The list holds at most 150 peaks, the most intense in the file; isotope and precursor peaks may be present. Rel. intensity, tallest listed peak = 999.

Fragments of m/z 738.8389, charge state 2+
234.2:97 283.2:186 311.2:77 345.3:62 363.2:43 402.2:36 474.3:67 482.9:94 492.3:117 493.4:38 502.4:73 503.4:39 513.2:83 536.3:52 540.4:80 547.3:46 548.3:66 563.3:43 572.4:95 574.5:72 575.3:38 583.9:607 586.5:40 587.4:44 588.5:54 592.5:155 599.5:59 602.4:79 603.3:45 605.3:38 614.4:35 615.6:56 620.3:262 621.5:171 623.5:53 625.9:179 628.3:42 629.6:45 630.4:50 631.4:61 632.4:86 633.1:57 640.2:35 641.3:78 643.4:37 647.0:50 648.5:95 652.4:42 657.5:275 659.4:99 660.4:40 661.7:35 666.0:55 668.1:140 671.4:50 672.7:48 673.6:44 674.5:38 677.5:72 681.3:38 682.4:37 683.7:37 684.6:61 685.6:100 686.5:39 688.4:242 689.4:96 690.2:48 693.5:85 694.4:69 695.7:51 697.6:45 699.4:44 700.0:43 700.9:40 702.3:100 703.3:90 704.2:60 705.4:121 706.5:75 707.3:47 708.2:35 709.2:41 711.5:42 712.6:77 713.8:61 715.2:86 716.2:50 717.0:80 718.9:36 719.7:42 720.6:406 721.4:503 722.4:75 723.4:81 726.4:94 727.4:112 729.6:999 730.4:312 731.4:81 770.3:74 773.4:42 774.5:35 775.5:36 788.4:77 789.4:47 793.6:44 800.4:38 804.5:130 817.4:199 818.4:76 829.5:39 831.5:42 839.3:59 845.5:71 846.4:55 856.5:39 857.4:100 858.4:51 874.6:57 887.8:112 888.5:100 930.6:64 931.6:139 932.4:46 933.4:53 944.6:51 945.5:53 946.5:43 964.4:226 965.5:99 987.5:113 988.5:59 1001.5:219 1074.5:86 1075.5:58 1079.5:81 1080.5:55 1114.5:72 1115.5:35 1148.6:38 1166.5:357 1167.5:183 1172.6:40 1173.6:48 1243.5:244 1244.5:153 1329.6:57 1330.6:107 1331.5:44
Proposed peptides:
1) YFSDC[Carbamidomethyl]AIKEESK (prob. 0.99)
Calculated monoisotopic mass: 1475.6602 Da
Precursor error: +2.0 ppm
Intensity explained: 35%
Bonds covered: 10 of 11
Measured neutral mass: 1475.663 Da
Stretches of unproven order: A6-I7
Fragment annotation: 729.6 [prec-H2O++], 583.9 [y10++], 1166.5 [y10], 657.5 [y11++], 620.3 [y5], 1243.5 [b10], 964.4 [y8], 283.2 [a2], 1167.5 [y10 isotope], 1244.5 [b10 isotope], 804.5 [y7], 492.3 [y4], 1330.6 [b11], 857.4 [b7], 965.5 [y8 isotope], 234.2 [y2], 482.9 [y8++], 513.2 [b4], 1079.5 [y9], 540.4 [y9++], 1114.5 [b9], 839.3 [b7-H2O], 1080.5 [y9 isotope], 858.4 [b7 isotope], 1331.5 [b11 isotope], 363.2 [y3], 493.4 [y4 isotope], 1148.6 [y10-H2O], 1115.5 [b9 isotope]

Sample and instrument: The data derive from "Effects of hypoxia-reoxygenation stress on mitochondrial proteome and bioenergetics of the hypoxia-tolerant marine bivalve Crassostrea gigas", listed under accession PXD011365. Organism of origin: Magallana gigas. Experimental condition: material: gill mitochondria; extract: phosphoprotein-enriched mitochondrial proteins. The protein sample was treated with trypsin for digestion. Peptides were fragmented with CID. The fragment scans are low resolution (about ±0.5 m/z).